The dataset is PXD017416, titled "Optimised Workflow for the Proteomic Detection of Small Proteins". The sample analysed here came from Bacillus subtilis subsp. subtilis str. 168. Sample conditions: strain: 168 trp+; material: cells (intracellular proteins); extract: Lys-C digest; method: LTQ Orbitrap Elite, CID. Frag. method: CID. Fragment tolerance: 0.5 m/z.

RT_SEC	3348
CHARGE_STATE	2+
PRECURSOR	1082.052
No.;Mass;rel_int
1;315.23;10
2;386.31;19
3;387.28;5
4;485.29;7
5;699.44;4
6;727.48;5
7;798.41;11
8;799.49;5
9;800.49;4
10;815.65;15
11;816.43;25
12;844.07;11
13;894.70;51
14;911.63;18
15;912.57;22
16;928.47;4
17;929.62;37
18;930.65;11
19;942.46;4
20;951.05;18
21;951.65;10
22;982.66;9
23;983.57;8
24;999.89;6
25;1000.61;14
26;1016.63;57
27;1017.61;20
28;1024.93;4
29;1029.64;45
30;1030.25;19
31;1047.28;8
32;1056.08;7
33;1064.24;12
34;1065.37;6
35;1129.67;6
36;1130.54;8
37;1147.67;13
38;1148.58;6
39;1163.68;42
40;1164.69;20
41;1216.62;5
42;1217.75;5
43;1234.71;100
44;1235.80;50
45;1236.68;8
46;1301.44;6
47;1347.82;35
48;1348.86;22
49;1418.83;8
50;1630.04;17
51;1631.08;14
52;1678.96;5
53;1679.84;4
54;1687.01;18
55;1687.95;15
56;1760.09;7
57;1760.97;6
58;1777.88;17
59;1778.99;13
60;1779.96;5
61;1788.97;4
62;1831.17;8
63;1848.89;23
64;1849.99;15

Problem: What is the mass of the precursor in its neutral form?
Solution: It is 2162.089 Da, since (m/z − 1.00728) × 2 gives that value.

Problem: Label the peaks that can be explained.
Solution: y_3 +PAK = 315.23, y_4 +A = 386.31, y_5 +V = 485.29, y_7 +DV = 699.44, y_9 +TE = 929.62, y_10 +S = 1016.63, y_11 +F = 1163.68, y_12 +A = 1234.71, y_13 +I = 1347.82, y_14 +A = 1418.83, y_16 +PN = 1630.04, y_16++ = 815.65, y_17 +G = 1687.01, y_17++ = 844.07, y_18++ +T = 894.70, y_19++ +L = 951.05, y_20++ +F = 1024.93, b_8 = 816.43, b_10 +IA = 1000.61, b_11 +F = 1147.67, b_16 = 1678.96, b_17 +V = 1777.88, b_18 +A = 1848.89, b_7-H2O = 727.48, b_8-H2O = 798.41, b_10-H2O = 982.66, b_11-H2O = 1129.67, b_11-NH3 = 1130.54, b_17-H2O = 1760.09, b_9-H2O or y_9-H2O = 911.63, b_9-NH3 or y_9-NH3 = 912.57, y_4 isotope = 387.28, y_9 isotope = 930.65, y_10 isotope = 1017.61, b_11 isotope = 1148.58, y_11 isotope = 1164.69, y_12 isotope = 1235.80, y_13 isotope = 1348.86, y_16 isotope = 1631.08, b_16 isotope = 1679.84, y_17 isotope = 1687.95, b_17 isotope = 1778.99, b_18 isotope = 1849.99

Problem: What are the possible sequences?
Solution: DFLTGPNAIAFSTEDVVAPAK
Assignment confidence: very high, 99%
Next best: -